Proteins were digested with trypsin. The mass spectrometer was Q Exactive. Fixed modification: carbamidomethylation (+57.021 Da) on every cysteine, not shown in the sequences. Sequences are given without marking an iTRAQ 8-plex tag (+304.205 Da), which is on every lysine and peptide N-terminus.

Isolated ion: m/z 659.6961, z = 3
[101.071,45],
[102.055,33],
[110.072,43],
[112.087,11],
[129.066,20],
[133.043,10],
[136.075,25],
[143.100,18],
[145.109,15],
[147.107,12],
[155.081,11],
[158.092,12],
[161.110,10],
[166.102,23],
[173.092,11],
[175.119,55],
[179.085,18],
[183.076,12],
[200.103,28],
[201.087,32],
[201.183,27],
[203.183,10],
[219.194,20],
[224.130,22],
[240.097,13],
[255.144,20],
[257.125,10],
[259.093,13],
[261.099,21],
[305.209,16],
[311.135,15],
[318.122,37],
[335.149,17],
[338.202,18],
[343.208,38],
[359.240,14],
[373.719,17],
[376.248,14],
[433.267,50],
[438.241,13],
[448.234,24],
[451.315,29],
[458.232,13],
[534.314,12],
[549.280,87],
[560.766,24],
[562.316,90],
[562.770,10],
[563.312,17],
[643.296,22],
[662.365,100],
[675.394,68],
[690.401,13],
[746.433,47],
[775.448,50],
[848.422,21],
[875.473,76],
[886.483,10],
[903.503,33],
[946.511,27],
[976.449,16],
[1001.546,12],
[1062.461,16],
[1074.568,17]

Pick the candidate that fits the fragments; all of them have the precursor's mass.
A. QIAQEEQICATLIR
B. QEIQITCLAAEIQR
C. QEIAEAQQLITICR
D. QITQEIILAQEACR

C (QEIAEAQQLITICR). In terms of matched b and y ions, the counts are 2 for A, 4 for B, 14 for C and 4 for D.

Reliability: almost certain, 99%
Fragment matches:
662.365 → y5+
562.316 → b2+
549.280 → y4+
875.473 → b5+
675.394 → b3+
175.119 → y1+
433.267 → b1+
775.448 → y6+
746.433 → b4+
101.071 → Q immonium
318.122 → y2-NH3+
102.055 → E immonium
903.503 → y7+
201.087 → int AE
200.103 → int AQ
946.511 → b6+
448.234 → y3+
1074.568 → b7+
335.149 → y2+
305.209 → whole tag
183.076 → int AE-H2O
534.314 → a2+
158.092 → y1-NH3+
173.092 → int AE-CO
112.087 → R-NH3 immonium
257.125 → int QQ
133.043 → C(cam) immonium
886.483 → y7-NH3+